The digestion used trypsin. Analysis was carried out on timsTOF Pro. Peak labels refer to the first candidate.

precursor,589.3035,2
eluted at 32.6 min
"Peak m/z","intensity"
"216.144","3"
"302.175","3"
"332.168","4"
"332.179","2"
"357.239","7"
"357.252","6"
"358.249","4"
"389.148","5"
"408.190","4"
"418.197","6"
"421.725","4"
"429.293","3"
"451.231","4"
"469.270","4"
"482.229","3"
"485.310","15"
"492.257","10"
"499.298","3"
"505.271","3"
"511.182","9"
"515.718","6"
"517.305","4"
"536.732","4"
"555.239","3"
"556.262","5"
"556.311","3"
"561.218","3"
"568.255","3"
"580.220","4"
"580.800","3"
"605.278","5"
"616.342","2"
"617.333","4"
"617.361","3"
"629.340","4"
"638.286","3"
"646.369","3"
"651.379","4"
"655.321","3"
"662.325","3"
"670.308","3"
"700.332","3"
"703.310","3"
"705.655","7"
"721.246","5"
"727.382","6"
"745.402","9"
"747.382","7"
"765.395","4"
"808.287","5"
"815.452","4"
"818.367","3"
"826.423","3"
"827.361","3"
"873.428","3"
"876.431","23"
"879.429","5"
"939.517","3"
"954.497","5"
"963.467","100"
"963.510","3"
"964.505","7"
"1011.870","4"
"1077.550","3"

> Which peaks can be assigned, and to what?
357.25 -> y3 +PIK; 485.31 -> y5 +GA; 616.34 -> y6 +M; 745.40 -> y7 +E; 876.43 -> y8 +M; 963.47 -> y9 +S; 482.23 -> y9++; 302.18 -> b3 +TIS; 727.38 -> y7-H2O; 580.80 -> prec-NH3++; 332.17 -> ISM internal; 389.15 -> EMGA internal

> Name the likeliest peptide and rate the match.
TISMEMGAPIK, firm, 99%